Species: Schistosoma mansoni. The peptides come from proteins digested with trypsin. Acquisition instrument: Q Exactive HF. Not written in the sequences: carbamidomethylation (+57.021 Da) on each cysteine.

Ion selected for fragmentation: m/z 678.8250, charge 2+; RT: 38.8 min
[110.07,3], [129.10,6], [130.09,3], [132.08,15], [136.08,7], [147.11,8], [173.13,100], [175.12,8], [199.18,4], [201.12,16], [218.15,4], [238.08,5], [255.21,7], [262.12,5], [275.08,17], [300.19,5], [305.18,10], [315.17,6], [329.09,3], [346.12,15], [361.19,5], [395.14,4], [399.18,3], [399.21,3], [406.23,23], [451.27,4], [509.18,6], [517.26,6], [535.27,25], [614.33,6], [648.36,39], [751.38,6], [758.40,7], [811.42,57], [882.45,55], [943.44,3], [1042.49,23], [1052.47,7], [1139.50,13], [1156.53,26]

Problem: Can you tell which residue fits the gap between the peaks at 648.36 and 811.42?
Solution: The observed gap, 163.06, agrees with the residue mass of tyrosine (Y), 163.06.

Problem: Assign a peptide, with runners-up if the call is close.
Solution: SINCAYLETSAK
Confidence: 0.99

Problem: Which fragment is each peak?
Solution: 147.11 = y1, 218.15 = y2, 305.18 = y3, 406.23 = y4, 535.27 = y5, 648.36 = y6, 811.42 = y7, 882.45 = y8, 1042.49 = y9, 1156.53 = y10, 201.12 = b2, 315.17 = b3, 1052.47 = b9, 1139.50 = b10, 129.10 = y1-H2O, 130.09 = y1-NH3, 517.26 = y5-H2O, 173.13 = a2, 275.08 = int(NC), 346.12 = int(NCA), 395.14 = int(CAY), 509.18 = int(NCAY), 136.08 = immonium Y

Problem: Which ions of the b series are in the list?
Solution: b2, b3, b9 and b10.